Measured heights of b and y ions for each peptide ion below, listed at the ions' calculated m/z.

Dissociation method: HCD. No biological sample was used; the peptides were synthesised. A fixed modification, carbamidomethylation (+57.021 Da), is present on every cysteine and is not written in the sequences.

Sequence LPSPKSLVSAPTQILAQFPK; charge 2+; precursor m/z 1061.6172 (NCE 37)
244.166	100 y2
980.578	47 b10
1142.657	37 y10
211.144	36 b2
391.234	35 y3
147.113	29 y1
653.872	27 b13^2
590.330	25 y5
1300.726	22 y12
1306.737	21 b13
703.414	20 y6
822.508	17 b8
610.356	16 b6
1213.694	15 y11
710.414	15 b14^2
723.440	9 b7
909.540	6 b9
298.176	5 b3
519.293	5 y4

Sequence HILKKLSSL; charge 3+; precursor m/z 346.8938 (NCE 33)
110.071	100 imm. H
251.150	56 b2
132.102	36 y1
364.234	14 b3
219.134	8 y2
310.716	7 b5^2
367.258	6 b6^2
410.774	6 b7^2
454.290	4 b8^2
492.329	4 b4
547.345	4 y5
675.440	2 y6
733.508	1 b6
306.166	1 y3
419.250	1 y4

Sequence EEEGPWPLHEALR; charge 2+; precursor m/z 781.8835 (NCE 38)
835.478	100 y7
625.342	20 y5
359.240	13 y3
488.283	13 y4
175.119	12 y1
1021.558	11 y8
1118.611	11 y9
738.426	10 y6
1175.632	10 y10
418.243	9 y7^2
259.092	8 b2
1304.675	3 y11
588.320	3 y10^2
288.203	3 y2
369.716	2 y6^2
511.283	2 y8^2
559.809	1 y9^2
445.157	1 b4
388.135	1 b3
717.362	1 y12^2
1075.484	1 b9
542.209	1 b5
652.841	1 y11^2
694.828	1 b12^2
728.289	1 b6
1204.527	1 b10
1433.717	1 y12
825.341	1 b7

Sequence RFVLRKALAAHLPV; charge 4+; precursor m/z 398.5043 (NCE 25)
421.931	100 b11^3
459.626	69 b12^3
632.393	57 b11^2
215.139	57 y2
460.290	18 y9^2
563.864	12 b10^2
491.977	5 b13^3
688.935	4 b12^2
118.086	3 y1
328.887	3 b8^3
436.285	3 b7^2
328.223	2 y3
528.345	2 b9^2
400.766	2 b6^2
492.827	2 b8^2
304.177	1 b2
304.182	1 y6^2
536.319	1 y5
607.356	1 y6
352.566	1 b9^3
376.245	1 b10^3
336.719	1 b5^2

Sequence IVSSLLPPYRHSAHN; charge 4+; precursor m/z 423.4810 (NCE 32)
539.763	100 y9^2
491.236	72 y8^2
981.465	33 y8
213.160	29 b2
270.120	17 y2
387.224	15 b4
360.177	12 y9^3
1078.518	10 y9
133.061	10 y1
596.305	9 y10^2
442.710	5 y7^2
884.412	5 y7
500.308	4 b5
721.349	4 y6
300.192	3 b3

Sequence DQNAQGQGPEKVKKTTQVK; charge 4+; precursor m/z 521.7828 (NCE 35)
244.093	100 b2
671.906	69 y12^2
509.967	68 y14^3
614.346	63 y17^3
576.332	61 y16^3
576.335	61 y5
764.446	60 y14^2
448.273	31 y12^3
552.653	25 y15^3
147.113	24 y1
643.396	21 y11^2
358.136	19 b3
429.173	18 b4
828.476	14 y15^2
429.266	11 y11^3
704.430	10 y6
352.719	10 y6^2
246.181	9 y2
530.348	8 y9^2
416.766	6 y7^2
475.287	5 y4
735.936	5 y13^2
832.525	4 y7
490.959	3 y13^3
557.231	3 b5
594.869	3 y10^2
863.994	3 y16^2
931.594	2 y8
537.281	2 b15^3
374.240	2 y3
353.901	1 y9^3
1059.688	1 y9
288.671	1 y5^2

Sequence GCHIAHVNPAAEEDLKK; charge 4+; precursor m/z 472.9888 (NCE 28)
445.208	100 b8^2
529.253	35 b10^2
564.772	33 b11^2
147.113	28 y1
832.441	23 y7
500.769	21 y9^2
493.735	20 b9^2
632.361	19 y5
557.965	19 y15^3
503.319	17 y4
761.404	16 y6
372.196	14 y10^3
338.653	14 b6^2
629.293	14 b12^2
557.791	10 y10^2
889.410	10 b8
218.059	8 b2
316.684	8 y5^2
275.208	7 y2
194.650	6 y3^2
388.187	6 b7^2

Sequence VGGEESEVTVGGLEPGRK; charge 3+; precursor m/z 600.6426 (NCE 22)
850.926	100 y17^2
822.415	60 y16^2
729.383	37 y14^2
664.862	30 y13^2
157.097	22 b2
343.161	9 b4
793.905	8 y15^2
621.346	8 y12^2
457.288	7 y4
556.825	7 y11^2
214.119	6 b3
813.458	5 y8
507.291	4 y10^2
472.204	4 b5
407.233	4 y8^2
229.148	3 y4^2
586.331	3 y5
456.767	3 y9^2
688.278	2 b7
378.722	2 y7^2
787.347	2 b8
756.436	2 y7
888.395	1 b9
1101.506	1 b12
559.236	1 b6
350.211	1 y6^2
912.526	1 y9
147.113	1 y1
1343.633	1 b14
987.463	1 b10
1013.574	1 y10
293.669	1 y5^2
699.415	1 y6
827.408	1 b17^2

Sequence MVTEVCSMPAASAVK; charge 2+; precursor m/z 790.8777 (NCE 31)
1021.481	100 y10
643.377	86 y7
861.450	47 y9
1120.549	40 y11
231.116	30 b2
461.206	27 b4
774.418	23 y8
1350.639	23 y13
332.164	22 b3
404.250	16 y4
1249.592	13 y12
475.287	9 y5
147.113	7 y1
560.275	6 b5
511.244	5 y10^2
317.218	5 y3
246.181	3 y2
560.778	3 y11^2
720.305	2 b6

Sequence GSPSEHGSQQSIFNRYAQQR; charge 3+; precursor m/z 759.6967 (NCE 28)
841.922	100 y14^2
910.451	93 y15^2
1018.488	36 y17^2
595.247	21 b6
974.972	21 y16^2
1067.015	14 y18^2
813.411	9 y13^2
175.119	9 y1
458.188	8 b5
705.865	7 y11^2
641.836	5 y10^2
502.273	5 y4
145.061	4 b2